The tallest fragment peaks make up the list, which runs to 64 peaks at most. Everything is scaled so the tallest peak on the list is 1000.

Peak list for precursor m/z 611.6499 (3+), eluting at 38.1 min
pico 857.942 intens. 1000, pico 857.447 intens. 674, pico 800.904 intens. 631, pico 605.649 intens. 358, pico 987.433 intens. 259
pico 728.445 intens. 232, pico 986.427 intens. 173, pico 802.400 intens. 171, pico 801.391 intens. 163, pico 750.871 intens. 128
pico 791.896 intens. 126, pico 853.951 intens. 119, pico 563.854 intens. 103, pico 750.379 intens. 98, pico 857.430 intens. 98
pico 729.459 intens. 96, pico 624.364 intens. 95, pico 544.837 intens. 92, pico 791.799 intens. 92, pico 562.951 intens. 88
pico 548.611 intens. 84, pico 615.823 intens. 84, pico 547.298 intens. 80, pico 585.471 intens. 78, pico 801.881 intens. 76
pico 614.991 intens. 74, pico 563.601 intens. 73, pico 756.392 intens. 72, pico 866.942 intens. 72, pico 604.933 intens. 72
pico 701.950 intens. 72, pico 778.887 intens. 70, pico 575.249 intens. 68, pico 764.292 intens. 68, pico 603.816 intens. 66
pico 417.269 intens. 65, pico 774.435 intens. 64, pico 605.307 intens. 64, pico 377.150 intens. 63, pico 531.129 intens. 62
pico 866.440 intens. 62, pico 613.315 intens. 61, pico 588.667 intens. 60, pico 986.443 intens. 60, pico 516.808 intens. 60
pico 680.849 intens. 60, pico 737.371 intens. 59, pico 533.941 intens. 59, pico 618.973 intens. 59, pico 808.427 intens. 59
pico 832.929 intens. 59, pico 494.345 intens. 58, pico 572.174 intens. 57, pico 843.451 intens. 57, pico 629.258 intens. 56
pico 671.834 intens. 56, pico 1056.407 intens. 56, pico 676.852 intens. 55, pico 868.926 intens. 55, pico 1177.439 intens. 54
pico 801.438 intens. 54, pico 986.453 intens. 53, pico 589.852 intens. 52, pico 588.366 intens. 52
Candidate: AGAVRDWDDPRLFTLT [good, 90%]
Elemental formula: C82H125N23O25; Taxon: Mus musculus; Neutral mass: 1831.928 Da; Order not shown by the fragments: A1-W7, P10-L12
Peak annotations: 756.392 [b7], 986.427 [b9], 676.852 [b12^2+], 750.379 [b13^2+], 800.904 [b14^2+], 857.447 [b15^2+], 680.849 [y11-18^2+], 808.427 [y13-18^2+], 791.896 [b14-18^2+], 605.649 [parent-18^3+], 857.942 [b15^2+ 13C]

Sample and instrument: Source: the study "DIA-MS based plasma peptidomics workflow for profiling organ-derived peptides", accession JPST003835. organism=Mus musculus. Recorded for this sample: material: liver; extract: endogenous peptide extract. The peptides were measured without protease digestion. MS used: timsTOF HT.